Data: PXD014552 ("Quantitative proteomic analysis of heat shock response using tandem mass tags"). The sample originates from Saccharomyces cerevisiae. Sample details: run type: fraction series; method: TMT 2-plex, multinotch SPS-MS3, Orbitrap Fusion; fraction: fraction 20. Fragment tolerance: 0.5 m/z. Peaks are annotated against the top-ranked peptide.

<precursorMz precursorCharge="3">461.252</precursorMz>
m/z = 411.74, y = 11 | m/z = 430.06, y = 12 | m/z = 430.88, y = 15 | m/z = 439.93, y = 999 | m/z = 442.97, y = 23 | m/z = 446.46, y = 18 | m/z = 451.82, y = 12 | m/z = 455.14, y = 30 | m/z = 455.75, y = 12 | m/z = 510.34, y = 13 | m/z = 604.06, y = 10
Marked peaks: -
Possible identities: unassigned
Observed mass: 1380.734 Da